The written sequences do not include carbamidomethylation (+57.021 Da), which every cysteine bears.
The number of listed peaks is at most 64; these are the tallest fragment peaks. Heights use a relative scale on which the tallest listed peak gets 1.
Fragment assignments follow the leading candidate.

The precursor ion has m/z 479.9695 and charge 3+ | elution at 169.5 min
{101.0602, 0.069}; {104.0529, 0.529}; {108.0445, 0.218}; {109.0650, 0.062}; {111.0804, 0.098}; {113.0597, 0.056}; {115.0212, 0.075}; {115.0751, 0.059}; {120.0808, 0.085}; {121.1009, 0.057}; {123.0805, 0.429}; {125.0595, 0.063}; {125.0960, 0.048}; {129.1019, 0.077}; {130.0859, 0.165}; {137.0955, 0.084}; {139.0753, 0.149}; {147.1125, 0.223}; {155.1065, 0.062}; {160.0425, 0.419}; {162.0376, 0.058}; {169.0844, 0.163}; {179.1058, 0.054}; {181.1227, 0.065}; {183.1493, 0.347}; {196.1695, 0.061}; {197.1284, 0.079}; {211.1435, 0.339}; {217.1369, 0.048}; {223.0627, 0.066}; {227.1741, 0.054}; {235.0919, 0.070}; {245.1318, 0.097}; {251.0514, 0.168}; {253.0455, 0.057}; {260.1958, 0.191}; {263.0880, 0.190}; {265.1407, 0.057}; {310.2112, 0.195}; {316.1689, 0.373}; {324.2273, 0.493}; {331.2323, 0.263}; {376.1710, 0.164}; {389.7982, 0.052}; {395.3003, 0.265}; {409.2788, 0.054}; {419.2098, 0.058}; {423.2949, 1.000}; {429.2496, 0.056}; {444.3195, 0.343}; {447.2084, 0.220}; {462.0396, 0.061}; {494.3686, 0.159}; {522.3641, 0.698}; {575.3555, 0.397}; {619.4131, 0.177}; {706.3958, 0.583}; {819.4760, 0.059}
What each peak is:
423.2949  b4
522.3641  b5
706.3958  y6
104.0529  imm. M
324.2273  int PII
575.3555  y5
316.1689  int MLA
183.1493  int PI-CO
444.3195  y4
211.1435  int PI
395.3003  a4
331.2323  y3
147.1125  y1
447.2084  int MMLA
310.2112  b3
260.1958  y2
263.0880  int MM
619.4131  b6
130.0859  y1-NH3
376.1710  int IMM
494.3686  a5
245.1318  int IM
197.1284  b2
129.1019  y1-H2O
235.0919  int MM-CO
819.4760  y7
429.2496  int MLAI
227.1741  int II
217.1369  int IM-CO
Potential peptides:
1. VPIIVPIMMLAIK [99%]
Mods: none | Elemental formula: C69H124N14O14S2 | Theoretical neutral mass: 1436.8863 Da | Mass error: +0.3 ppm | Explained intensity: 72% | Cleavages seen: 11 of 12 | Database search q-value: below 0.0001 | Precursor neutral mass: 1436.887 Da | Residues the ladder does not order: V1-P2

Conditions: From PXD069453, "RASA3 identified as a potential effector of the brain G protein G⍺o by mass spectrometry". Source species: Mus musculus. Recorded for this sample: material: whole brain lysate immunoprecipitate; treatment: anti-Gαo IP, GTPγS; dose: 100 µM nucleotide; extract: gel plug in-gel tryptic digest. Proteins were digested with trypsin. Instrument of acquisition: Q Exactive Plus.